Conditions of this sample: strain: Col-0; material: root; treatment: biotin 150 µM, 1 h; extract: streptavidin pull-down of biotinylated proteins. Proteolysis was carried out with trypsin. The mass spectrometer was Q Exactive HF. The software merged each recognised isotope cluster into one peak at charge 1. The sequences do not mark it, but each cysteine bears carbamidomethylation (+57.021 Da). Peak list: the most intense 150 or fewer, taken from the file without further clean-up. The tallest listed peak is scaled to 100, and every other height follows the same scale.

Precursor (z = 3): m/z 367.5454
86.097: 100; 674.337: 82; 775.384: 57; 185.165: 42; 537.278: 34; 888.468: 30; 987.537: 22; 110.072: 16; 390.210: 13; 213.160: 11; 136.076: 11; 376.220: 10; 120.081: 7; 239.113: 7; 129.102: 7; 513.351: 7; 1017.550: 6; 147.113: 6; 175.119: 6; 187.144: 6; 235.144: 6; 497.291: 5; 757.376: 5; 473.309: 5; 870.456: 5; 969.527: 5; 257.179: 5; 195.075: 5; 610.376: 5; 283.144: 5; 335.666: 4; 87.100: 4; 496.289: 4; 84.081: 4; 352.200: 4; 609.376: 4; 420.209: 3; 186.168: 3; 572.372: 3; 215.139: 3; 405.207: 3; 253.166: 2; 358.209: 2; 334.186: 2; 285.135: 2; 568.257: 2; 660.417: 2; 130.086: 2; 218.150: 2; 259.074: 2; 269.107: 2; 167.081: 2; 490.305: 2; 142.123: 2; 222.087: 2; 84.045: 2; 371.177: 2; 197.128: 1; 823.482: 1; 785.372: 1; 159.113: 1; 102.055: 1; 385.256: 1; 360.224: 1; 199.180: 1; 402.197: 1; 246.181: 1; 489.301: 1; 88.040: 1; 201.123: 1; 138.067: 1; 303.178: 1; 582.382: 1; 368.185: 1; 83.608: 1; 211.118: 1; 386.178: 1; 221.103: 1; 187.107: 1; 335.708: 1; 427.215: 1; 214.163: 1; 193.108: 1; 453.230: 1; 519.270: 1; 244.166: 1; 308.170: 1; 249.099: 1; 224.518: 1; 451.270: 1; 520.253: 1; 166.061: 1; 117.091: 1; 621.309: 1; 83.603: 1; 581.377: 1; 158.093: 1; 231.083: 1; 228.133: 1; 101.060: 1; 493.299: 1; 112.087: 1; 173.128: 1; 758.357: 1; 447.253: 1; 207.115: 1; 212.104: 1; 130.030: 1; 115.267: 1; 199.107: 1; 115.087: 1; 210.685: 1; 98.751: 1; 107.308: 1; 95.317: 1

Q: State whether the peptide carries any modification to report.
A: Negative.

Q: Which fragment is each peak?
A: 175.119 is y1 | 303.178 is y2 | 390.210 is y3 | 537.278 is y4 | 674.337 is y5 | 775.384 is y6 | 888.468 is y7 | 987.537 is y8 | 213.160 is b2 | 158.093 is y1-NH3 | 519.270 is y4-H2O | 520.253 is y4-NH3 | 757.376 is y6-H2O | 758.357 is y6-NH3 | 870.456 is y7-H2O | 969.527 is y8-H2O | 185.165 is a2 | 187.144 is int(LT-CO) | 197.128 is int(LT-H2O) | 211.118 is int(TH-CO) | 215.139 is int(LT) | 221.103 is int(TH-H2O) | 239.113 is int(TH) | 285.135 is int(HF) | 334.186 is int(LTH-H2O) | 352.200 is int(LTH) | 451.270 is int(VLTH) | 84.045 is imm(Q-NH3) | 86.097 is imm(L/I) | 110.072 is imm(H) | 112.087 is imm(R-NH3) | 120.081 is imm(F) | 87.100 is imm(L/I) iso1 | 186.168 is a2 iso1 | 214.163 is b2 iso1

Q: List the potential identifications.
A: IVLTHFSQR [0.99]